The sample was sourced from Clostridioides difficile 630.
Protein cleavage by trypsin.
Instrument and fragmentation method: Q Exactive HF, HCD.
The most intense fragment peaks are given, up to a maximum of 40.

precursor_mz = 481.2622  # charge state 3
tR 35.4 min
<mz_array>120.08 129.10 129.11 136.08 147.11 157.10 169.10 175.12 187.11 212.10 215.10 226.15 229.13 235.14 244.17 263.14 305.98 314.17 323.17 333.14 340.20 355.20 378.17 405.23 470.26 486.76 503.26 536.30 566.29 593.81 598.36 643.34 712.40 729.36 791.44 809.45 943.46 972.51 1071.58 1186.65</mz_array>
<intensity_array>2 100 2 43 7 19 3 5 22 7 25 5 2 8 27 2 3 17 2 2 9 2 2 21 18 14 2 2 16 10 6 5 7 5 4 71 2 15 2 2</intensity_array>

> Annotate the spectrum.
  147.11 y1 +K
  244.17 y2 +P
  187.11 y3^2 +E
  598.36 y5 +KP
  712.40 y6 +N
  809.45 y7 +P
  405.23 y7^2
  1071.58 y9 +VY
  536.30 y9^2
  593.81 y10^2 +D
  643.34 y11^2 +V
  157.10 b2 +GV
  470.26 b5 +VDV
  972.51 b9
  486.76 b9^2
  226.15 y2-H2O
  355.20 y3-H2O
  791.44 y7-H2O
  129.10 a2
  212.10 internal-PN
  215.10 internal-VD
  314.17 internal-VVD
  340.20 internal-PNK
  378.17 internal-DVY
  503.26 internal-YPNK
  566.29 internal-PNKPE
  136.08 immonium Y

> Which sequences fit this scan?
- GVVDVYPNKPEPK 0.99